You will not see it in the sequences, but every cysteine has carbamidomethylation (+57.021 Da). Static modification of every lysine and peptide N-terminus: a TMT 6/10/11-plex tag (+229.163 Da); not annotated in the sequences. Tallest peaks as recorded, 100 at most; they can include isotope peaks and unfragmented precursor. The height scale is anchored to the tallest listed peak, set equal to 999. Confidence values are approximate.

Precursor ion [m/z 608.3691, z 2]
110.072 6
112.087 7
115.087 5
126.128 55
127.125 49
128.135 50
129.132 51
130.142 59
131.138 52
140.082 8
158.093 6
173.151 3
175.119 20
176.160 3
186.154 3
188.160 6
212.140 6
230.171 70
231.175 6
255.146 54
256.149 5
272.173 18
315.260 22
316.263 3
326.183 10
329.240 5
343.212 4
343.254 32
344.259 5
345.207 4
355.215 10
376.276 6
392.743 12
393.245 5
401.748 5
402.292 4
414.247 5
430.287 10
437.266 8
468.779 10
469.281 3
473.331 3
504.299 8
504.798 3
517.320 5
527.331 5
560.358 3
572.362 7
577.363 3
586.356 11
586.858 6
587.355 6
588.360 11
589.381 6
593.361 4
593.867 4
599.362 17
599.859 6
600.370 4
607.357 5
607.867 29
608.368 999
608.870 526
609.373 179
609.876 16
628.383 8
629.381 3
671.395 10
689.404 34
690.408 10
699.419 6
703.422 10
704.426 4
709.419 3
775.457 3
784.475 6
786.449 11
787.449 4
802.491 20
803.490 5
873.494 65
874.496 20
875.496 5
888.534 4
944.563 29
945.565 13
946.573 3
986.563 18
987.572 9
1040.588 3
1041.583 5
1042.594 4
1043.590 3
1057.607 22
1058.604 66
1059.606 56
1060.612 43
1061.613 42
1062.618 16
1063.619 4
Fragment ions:
175.12,y1
272.17,y2
343.21,y3
414.25,y4
527.33,y5
628.38,y6
699.42,y7
786.45,y8
343.25,b1
430.29,b2
517.32,b3
588.36,b4
689.40,b5
802.49,b6
944.56,b8
158.09,y1-NH3
255.15,y2-NH3
326.18,y3-NH3
671.40,b5-H2O
784.48,b6-H2O
315.26,a1
402.29,a2
599.36,precursor-H2O++
608.37,precursor++
112.09,Imm-R-NH3
230.17,intact tag
126.13,tag reporter
127.13,tag reporter
128.14,tag reporter
129.13,tag reporter
130.14,tag reporter
131.14,tag reporter
231.18,intact tag M+1
256.15,y2-NH3 M+1
316.26,a1 M+1
344.26,b1 M+1
599.86,precursor-H2O++ M+1
608.87,precursor++ M+1
609.37,precursor++ M+2
609.88,precursor++ M+3
629.38,y6 M+1
690.41,b5 M+1
787.45,y8 M+1
803.49,b6 M+1
945.57,b8 M+1
946.57,b8 M+2
Interpretation: LSSATIAAPR [confident]
Mods: only the fixed ones; Chemical formula: C50[13C]4H95N14[15N]O16; Calculated mass: 1214.7186 Da; Precursor error: +4.2 ppm; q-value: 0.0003; Source protein: Neurocan core protein (Ncan, P55066); Location: 183-192; Organism: Mus musculus; Measured neutral mass: 1214.724 Da; Order taken from the database: none

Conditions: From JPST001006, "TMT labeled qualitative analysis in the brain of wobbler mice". Sample: Mus musculus. Sample details: material: brain; tmt mix: wobbler and wild type; fraction: 12. Protein cleavage by trypsin. The spectra were recorded on Q Exactive.